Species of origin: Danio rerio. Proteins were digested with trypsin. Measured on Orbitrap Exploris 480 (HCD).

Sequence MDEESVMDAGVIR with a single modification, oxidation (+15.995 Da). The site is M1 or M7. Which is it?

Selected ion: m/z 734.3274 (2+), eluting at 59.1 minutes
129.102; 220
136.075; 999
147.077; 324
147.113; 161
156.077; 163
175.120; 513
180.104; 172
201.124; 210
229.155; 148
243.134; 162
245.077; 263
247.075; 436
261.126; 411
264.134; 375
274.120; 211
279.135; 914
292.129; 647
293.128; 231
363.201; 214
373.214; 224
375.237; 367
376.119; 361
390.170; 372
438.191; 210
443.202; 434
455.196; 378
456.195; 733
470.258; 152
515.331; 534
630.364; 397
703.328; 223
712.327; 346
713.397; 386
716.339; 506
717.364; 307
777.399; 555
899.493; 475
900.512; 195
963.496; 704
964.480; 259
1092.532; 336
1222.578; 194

The assignment to M7 agrees with b2 at 247.075, y7 at 777.399 and y9 at 963.496, while the assignment to M1 does not. site: M7 | peptide: MDEESVM[+15.9949]DAGVIR.

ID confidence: near certain, 99%
Peaks accounted for:
| m/z | ion |
|---|---|
| 175.120 | y1 |
| 247.075 | b2 |
| 376.119 | b3 |
| 515.331 | y5 |
| 630.364 | y6 |
| 713.397 | y7-CH4SO |
| 777.399 | y7 |
| 899.493 | y9-CH4SO |
| 963.496 | y9 |
| 1092.532 | y10 |